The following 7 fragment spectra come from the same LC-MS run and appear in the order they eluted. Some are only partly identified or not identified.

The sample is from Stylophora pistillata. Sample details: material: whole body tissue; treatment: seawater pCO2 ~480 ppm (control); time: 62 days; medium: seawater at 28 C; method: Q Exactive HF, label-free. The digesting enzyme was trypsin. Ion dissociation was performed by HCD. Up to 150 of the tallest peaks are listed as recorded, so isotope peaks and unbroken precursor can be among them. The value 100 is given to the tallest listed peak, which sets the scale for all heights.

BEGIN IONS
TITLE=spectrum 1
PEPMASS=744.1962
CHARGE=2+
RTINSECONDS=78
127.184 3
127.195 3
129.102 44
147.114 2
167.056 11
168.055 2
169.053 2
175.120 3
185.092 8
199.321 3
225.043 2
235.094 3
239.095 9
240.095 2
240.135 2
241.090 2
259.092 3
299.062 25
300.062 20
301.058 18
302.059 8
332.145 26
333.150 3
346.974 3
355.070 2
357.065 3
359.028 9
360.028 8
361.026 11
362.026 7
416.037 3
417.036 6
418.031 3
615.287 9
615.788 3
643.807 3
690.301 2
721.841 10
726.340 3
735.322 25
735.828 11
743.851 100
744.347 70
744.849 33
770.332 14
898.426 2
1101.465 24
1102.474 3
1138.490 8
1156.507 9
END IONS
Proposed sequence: unassigned

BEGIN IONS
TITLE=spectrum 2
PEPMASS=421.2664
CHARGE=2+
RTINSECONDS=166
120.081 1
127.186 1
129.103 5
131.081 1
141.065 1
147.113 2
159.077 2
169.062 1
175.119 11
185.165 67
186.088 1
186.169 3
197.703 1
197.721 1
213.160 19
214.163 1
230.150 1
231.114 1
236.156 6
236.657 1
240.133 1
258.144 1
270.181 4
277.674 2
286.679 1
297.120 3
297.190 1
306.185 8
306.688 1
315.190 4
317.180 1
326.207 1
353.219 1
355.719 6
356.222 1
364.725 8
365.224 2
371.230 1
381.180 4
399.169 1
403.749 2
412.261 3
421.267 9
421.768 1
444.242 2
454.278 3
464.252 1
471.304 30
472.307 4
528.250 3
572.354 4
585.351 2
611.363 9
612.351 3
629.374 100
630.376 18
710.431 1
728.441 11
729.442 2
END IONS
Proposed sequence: LVGTPAKR
Posterior probability: 0.80
Also possible: something else, probability 0.20
Fragment assignments:
y1	175.12
y4	471.30
y4^2	236.16
y5	572.35
y5^2	286.68
y6	629.37
y6^2	315.19
y7	728.44
y7^2	364.73
b2	213.16
b3	270.18
b4	371.23
y4-17	454.28
y5-18^2	277.67
y6-18	611.36
y6-17	612.35
y6-18^2	306.19
y7-18	710.43
y7-18^2	355.72
b4-18	353.22
a2	185.17
precursor-18^2	412.26
precursor^2	421.27
int(GT-28)	131.08
int(GT-18)	141.07
int(GT)	159.08
int(VGT-18)	240.13
int(VGT)	258.14
int(PAK)	297.19
a2+i	186.17
b2+i	214.16
y4^2+i	236.66
y6-18^2+i	306.69
y7-18^2+i	356.22
y7^2+i	365.22
precursor^2+i	421.77
y4+i	472.31
y6+i	630.38
y7+i	729.44

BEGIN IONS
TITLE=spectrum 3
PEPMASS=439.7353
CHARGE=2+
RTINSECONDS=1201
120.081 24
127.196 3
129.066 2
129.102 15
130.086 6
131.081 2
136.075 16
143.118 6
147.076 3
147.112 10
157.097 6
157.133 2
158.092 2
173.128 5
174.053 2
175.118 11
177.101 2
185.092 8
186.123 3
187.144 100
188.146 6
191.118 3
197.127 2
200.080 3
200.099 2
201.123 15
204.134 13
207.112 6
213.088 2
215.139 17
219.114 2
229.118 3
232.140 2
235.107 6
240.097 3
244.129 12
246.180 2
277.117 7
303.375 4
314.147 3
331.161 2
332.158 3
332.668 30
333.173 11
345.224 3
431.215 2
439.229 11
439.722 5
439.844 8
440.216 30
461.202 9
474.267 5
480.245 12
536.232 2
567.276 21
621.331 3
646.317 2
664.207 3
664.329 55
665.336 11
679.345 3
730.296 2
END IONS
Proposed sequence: TLPSFEGK
Posterior probability: 0.85
Also possible: something else, probability 0.15
Fragment assignments:
y1	147.11
y2	204.13
y4	480.25
y5	567.28
y6	664.33
y6^2	332.67
b2	215.14
y1-18	129.10
y1-17	130.09
y2-18	186.12
y6-18	646.32
b2-18	197.13
a2	187.14
int(PS-28)	157.10
int(PS)	185.09
int(SF-28)	207.11
int(SF)	235.11
int(FE)	277.12
int(PSF-18)	314.15
int(PSF)	332.16
int(PSFE)	461.20
imm. F	120.08
a2+i	188.15
y6^2+i	333.17
y6+i	665.34

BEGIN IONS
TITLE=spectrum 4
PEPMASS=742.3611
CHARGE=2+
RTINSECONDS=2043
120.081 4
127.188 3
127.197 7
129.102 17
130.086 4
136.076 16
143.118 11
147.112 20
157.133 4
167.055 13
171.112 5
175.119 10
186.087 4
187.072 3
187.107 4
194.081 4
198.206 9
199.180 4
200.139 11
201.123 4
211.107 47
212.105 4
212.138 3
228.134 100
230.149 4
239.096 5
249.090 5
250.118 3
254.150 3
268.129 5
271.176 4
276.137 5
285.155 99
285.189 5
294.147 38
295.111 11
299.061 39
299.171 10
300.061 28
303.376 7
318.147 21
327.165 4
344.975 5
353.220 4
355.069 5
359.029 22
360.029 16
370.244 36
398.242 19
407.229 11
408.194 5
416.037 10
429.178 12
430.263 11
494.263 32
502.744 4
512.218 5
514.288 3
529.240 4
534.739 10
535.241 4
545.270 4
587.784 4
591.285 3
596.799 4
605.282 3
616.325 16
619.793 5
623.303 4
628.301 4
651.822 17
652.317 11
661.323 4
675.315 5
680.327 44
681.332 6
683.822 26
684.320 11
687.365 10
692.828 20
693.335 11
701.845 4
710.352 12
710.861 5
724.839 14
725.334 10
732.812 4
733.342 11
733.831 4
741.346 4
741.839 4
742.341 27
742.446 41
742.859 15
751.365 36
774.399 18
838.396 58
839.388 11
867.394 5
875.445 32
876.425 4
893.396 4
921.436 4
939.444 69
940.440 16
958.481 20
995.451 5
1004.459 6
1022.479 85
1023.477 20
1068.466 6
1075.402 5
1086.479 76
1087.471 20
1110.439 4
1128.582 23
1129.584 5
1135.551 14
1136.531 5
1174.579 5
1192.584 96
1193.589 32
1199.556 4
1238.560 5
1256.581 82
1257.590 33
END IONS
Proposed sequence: none found

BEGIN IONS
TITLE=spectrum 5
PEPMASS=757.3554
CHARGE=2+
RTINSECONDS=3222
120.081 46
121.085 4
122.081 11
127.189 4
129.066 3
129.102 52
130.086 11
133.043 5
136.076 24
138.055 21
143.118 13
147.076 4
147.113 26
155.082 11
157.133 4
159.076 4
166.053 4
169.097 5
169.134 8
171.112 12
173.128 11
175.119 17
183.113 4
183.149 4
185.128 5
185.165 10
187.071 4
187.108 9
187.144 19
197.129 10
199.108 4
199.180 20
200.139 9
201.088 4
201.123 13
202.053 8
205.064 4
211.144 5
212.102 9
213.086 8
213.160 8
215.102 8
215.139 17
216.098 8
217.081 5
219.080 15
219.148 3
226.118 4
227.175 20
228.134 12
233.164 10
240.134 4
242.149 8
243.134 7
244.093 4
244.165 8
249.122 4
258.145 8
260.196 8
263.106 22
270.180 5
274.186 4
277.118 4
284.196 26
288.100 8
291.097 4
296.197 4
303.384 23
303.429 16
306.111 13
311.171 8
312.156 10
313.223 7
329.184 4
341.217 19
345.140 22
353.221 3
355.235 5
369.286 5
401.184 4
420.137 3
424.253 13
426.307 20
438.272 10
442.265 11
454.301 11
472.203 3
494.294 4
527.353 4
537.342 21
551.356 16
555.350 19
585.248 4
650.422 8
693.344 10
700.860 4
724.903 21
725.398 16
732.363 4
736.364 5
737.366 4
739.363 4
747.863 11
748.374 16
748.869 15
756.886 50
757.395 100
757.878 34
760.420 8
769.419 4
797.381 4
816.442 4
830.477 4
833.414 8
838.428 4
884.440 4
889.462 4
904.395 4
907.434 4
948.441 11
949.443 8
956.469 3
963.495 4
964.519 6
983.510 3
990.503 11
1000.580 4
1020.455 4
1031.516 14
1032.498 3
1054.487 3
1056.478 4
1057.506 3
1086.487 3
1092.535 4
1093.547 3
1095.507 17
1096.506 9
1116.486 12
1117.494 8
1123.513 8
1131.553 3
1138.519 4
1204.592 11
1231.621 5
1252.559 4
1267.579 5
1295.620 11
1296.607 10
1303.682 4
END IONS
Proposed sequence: unknown

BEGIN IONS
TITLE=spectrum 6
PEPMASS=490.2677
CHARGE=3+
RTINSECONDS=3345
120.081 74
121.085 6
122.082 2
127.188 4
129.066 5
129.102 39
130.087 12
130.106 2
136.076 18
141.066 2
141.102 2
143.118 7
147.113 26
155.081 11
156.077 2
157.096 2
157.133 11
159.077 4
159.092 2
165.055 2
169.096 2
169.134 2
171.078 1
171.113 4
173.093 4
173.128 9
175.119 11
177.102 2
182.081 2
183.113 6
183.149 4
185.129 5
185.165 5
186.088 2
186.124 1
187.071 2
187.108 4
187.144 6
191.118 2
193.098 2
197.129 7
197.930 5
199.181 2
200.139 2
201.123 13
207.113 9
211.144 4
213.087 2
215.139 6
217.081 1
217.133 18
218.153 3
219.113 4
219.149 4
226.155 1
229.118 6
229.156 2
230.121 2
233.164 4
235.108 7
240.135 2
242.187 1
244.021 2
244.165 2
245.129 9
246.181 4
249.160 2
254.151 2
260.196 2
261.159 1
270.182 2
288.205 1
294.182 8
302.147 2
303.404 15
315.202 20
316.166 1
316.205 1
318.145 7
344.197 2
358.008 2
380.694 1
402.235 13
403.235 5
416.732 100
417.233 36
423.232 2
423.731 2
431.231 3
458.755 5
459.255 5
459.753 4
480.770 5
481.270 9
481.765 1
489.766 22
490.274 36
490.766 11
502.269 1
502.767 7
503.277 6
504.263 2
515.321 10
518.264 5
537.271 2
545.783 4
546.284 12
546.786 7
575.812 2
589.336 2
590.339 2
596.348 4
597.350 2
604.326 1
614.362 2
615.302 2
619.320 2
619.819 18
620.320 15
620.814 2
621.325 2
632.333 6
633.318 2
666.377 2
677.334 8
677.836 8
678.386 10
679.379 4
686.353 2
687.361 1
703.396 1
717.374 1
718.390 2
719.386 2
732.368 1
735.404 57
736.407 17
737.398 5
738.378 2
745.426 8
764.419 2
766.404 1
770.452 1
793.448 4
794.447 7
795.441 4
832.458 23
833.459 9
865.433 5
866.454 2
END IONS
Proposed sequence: no confident match

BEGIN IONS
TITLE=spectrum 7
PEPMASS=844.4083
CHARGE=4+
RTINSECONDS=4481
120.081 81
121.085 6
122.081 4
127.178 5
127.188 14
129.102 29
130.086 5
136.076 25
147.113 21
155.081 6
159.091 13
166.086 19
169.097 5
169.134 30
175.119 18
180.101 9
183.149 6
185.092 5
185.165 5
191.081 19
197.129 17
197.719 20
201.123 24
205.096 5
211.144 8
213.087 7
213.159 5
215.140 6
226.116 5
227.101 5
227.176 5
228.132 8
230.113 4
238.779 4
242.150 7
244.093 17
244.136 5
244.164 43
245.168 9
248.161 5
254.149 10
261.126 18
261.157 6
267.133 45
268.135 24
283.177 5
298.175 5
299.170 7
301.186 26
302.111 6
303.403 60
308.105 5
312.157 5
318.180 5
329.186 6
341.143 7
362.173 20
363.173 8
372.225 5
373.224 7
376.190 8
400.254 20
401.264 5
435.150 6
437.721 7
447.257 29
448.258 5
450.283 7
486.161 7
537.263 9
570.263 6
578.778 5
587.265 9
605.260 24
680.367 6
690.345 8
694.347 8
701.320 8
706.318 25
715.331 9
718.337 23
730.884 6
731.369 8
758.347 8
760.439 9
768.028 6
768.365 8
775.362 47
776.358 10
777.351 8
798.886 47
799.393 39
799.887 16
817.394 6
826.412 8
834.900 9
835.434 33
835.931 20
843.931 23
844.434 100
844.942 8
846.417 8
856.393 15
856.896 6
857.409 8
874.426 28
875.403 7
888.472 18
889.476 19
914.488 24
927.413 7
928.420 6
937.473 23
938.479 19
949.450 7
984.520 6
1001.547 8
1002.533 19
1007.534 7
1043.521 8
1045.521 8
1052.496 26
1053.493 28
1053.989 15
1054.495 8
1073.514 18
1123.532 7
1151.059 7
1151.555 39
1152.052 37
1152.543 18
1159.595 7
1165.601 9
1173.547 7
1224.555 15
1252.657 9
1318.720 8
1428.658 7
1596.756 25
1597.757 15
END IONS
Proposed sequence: none found